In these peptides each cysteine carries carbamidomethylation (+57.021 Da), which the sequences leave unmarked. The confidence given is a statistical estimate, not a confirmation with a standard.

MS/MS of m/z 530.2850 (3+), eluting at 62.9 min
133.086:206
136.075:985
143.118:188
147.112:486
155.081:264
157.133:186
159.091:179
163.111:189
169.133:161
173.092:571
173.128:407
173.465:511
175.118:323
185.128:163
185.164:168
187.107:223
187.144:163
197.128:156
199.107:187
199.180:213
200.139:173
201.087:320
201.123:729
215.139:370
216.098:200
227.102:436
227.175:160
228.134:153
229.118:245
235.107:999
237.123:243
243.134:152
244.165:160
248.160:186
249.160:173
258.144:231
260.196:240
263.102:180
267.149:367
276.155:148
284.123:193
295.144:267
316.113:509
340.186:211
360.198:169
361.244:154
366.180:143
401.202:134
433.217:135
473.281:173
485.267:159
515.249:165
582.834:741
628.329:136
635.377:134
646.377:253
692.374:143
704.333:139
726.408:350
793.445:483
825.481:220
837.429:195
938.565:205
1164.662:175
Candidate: ATEVNISDLDAVITK
Assignment confidence: 90%
Mods: none
Formula: C68H117N17O26
Theoretical neutral mass: 1587.8356 Da
Share of listed intensity explained: 15%
Bond coverage: 8 of 14
Precursor neutral mass: 1587.833 Da
Residues the ladder does not order: A1-T2, E3-V4, S7-L9, D10-V12
Assigned peaks:
133.086:206 = unknown
136.075:985 = unknown
143.118:188 = unknown
147.112:486 = y1
155.081:264 = b2-H2O
157.133:186 = unknown
159.091:179 = unknown
163.111:189 = unknown
169.133:161 = unknown
173.092:571 = b2
173.128:407 = unknown
173.465:511 = unknown
175.118:323 = unknown
185.128:163 = unknown
185.164:168 = unknown
187.107:223 = unknown
187.144:163 = unknown
197.128:156 = unknown
199.107:187 = unknown
199.180:213 = unknown
200.139:173 = unknown
201.087:320 = unknown
201.123:729 = unknown
215.139:370 = unknown
216.098:200 = unknown
227.102:436 = unknown
227.175:160 = unknown
228.134:153 = unknown
229.118:245 = unknown
235.107:999 = unknown
237.123:243 = unknown
243.134:152 = unknown
244.165:160 = unknown
248.160:186 = y2
249.160:173 = unknown
258.144:231 = unknown
260.196:240 = unknown
263.102:180 = unknown
267.149:367 = unknown
276.155:148 = unknown
284.123:193 = b3-H2O
295.144:267 = unknown
316.113:509 = unknown
340.186:211 = unknown
360.198:169 = unknown
361.244:154 = y3
366.180:143 = unknown
401.202:134 = b4
433.217:135 = unknown
473.281:173 = unknown
485.267:159 = unknown
515.249:165 = b5
582.834:741 = unknown
628.329:136 = b6
635.377:134 = unknown
646.377:253 = y6
692.374:143 = unknown
704.333:139 = unknown
726.408:350 = unknown
793.445:483 = unknown
825.481:220 = unknown
837.429:195 = unknown
938.565:205 = unknown
1164.662:175 = unknown

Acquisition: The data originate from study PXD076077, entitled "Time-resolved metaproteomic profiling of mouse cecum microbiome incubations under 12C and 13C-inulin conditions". The protease used was trypsin. Spectra were acquired by HCD fragmentation; the instrument was Orbitrap Fusion.